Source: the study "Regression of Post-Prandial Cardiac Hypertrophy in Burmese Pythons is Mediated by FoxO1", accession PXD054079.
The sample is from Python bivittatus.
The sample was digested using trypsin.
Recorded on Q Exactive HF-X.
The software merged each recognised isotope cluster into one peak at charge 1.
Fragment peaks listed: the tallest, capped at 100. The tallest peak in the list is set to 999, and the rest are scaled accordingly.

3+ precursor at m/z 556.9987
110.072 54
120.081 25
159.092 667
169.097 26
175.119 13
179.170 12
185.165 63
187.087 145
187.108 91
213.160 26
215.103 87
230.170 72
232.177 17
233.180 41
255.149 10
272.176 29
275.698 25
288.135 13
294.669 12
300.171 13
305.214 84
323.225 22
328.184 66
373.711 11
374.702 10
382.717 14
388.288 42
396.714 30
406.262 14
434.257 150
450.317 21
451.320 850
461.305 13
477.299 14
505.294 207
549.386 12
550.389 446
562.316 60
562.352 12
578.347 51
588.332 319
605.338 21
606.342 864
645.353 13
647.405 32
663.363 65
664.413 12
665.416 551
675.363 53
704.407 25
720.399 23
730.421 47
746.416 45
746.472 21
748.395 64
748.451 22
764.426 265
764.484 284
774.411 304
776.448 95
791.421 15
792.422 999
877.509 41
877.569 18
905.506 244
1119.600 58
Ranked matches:
1) [TMTpro]-EATWIVDVK[TMTpro] [0.99]
Mods: a TMTpro tag on the N-terminus and a TMTpro tag on K9; Formula: C65[13C]14H127N13[15N]4O21; Calculated mass: 1667.9744 Da; Mass error: -0.0 ppm; Share of listed intensity explained: 85%; Bonds covered: 8 of 8; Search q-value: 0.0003; Protein: Sterol carrier protein 2 (SCP2, A0A9F2WCJ2); Protein positions: 465-473; Protein's organism: Python bivittatus; Precursor neutral mass: 1667.974 Da; Residues whose order the peaks leave open: none
Peak annotations:
immonium W 159.09
IV-CO internal 185.17
VD-CO internal 187.11
IV internal 213.16
VD internal 215.10
WI-CO internal 272.18
y2^2 275.70
TW internal 288.14
WI internal 300.17
whole tag 305.21
a1 406.26
b1 434.26
y1 451.32
a2 477.30
b2 505.29
y2 550.39
a3 578.35
b3-H2O 588.33
b3 606.34
y3-H2O 647.41
y3 665.42
y4-H2O 746.47
a4 764.43
y4 764.48
b4-H2O 774.41
b4 792.42
a5 877.51
y5 877.57
b5 905.51
b7 1119.60